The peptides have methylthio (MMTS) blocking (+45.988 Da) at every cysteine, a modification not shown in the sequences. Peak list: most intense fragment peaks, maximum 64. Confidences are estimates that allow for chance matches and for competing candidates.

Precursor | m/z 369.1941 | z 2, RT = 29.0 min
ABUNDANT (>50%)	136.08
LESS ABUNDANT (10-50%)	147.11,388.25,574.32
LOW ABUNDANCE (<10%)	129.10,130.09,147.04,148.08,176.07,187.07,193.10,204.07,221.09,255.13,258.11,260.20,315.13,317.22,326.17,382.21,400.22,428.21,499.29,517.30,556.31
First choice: YGEAGLK
P(correct): 99%
Elemental formula: C33H52N8O11
Error: -2.6 ppm
Neutral mass: 736.374 Da
Ion assignments: 129.10 y(1)-H2O; 130.09 y(1)-NH3; 136.08 Imm-Y; 147.11 y(1); 187.07 int GE; 193.10 a(2); 221.09 b(2); 258.11 int GEA; 260.20 y(2); 315.13 int GEAG; 317.22 y(3); 388.25 y(4); 499.29 y(5)-H2O; 517.30 y(5); 556.31 y(6)-H2O; 574.32 y(6)

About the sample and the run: The material is from Marchantia polymorpha. The proteins underwent trypsin digestion. Precursors were fragmented using HCD; instrument: Orbitrap Exploris 480.